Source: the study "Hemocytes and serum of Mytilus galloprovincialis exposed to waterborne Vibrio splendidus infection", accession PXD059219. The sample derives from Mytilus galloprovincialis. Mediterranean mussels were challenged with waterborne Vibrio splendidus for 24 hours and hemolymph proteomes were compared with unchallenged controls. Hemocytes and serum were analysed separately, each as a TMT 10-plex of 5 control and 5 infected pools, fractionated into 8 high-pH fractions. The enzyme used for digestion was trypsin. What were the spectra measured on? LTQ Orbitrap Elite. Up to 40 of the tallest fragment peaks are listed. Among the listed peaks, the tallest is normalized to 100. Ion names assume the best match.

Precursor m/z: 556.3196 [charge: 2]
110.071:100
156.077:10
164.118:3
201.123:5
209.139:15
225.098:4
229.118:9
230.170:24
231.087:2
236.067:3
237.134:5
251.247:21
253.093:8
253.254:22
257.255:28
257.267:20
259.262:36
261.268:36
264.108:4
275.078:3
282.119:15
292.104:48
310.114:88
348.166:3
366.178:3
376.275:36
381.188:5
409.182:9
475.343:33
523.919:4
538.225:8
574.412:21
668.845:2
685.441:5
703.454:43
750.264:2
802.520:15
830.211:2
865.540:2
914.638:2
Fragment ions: 110.071 = immonium H, 201.123 = int. VE-CO, 209.139 = int. HV-CO, 225.098 = int. DH-CO, 229.118 = int. VE, 230.170 = whole tag, 237.134 = int. HV, 253.093 = int. DH, 282.119 = a3, 292.104 = b3-H2O, 310.114 = b3, 348.166 = int. HVE-H2O, 366.178 = int. HVE, 376.275 = y1, 381.188 = a4, 409.182 = b4, 475.343 = y2, 538.225 = b5, 574.412 = y3, 685.441 = y4-H2O, 703.454 = y4, 802.520 = y5
ID: GDHVEVVK(+229.16)
Confidence: 0.99
PTMs: a TMT 6/10/11-plex tag on K8; Molecular formula: C46[13C]4H83N12[15N]O15; Monoisotopic mass: 1110.6236 Da; Precursor error: +0.9 ppm; Explained intensity: 71%; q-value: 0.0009; Neutral mass: 1110.625 Da